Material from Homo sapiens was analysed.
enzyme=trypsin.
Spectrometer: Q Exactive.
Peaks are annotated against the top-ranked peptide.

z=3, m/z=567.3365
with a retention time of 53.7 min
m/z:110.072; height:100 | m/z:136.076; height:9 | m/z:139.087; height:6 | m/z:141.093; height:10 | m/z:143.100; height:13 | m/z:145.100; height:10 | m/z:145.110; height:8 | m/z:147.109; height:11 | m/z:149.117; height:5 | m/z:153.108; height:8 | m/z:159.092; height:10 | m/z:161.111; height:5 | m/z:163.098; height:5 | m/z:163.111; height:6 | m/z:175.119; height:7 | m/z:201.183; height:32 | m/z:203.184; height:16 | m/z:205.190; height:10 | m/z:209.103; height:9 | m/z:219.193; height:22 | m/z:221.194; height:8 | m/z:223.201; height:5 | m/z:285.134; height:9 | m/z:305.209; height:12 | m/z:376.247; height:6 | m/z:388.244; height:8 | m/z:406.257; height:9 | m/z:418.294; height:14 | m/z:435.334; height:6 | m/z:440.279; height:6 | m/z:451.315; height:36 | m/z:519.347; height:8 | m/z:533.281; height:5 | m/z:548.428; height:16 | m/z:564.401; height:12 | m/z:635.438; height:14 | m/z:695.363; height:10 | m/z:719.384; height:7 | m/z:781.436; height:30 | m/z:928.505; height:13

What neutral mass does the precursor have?
The expression (m/z − 1.00728) × 3 evaluates to 1698.988 Da.

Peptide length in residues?
It contains 9 residues.

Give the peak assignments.
  110.072 H immonium
  209.103 HA internal
  285.134 FH internal
  305.209 tag ion
  406.257 b(1)
  451.315 y(1)
  519.347 b(2)
  533.281 b(6)^2
  564.401 y(2)
  635.438 y(3)
  781.436 b(4)
  928.505 b(5)

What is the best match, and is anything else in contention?
[iTRAQ8plex]-TIFDFHAIK[iTRAQ8plex], 99%

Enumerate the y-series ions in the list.
y1, y2 and y3.

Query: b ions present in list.
b1, b2, b4, b5 and b6.